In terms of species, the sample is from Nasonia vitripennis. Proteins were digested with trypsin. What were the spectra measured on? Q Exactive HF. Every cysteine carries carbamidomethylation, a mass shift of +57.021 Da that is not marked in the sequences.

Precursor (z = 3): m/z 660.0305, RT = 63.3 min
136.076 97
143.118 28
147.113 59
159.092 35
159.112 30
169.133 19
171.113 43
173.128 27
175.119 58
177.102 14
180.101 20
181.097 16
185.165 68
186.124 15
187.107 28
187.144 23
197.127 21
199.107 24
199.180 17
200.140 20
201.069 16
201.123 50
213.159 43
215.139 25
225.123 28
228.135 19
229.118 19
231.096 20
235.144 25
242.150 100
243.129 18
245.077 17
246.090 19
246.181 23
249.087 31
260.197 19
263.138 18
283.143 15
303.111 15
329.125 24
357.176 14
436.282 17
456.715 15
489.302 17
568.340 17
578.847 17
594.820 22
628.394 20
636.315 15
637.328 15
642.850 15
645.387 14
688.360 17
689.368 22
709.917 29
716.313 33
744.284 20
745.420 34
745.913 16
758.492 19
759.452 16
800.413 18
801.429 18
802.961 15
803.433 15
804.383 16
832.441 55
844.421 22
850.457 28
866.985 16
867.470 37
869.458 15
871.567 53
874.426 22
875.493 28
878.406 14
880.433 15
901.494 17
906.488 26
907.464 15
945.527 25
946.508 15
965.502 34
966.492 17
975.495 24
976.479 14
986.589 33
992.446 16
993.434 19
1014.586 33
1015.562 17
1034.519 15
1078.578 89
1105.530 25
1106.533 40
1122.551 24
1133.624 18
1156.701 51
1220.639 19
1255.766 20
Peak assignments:
  136.076 imm(Y)
  147.113 y1
  246.090 b2
  246.181 y2
  303.111 b3
  436.282 y8++
  578.847 y11++
  628.394 y12++
  709.917 y13++
  759.452 y14++
  802.961 y15++
  804.383 b8-H2O
  866.985 y17++
  871.567 y8
  907.464 b18-H2O++
  986.589 y9
  1156.701 y11
  1255.766 y12
Shortlist:
1. MNGASVYVGIDPSKTVIVK, 99%
Mods: none | Elemental formula: C88H148N22O27S | Monoisotopic mass: 1977.0605 Da | Bonds covered: 11 of 18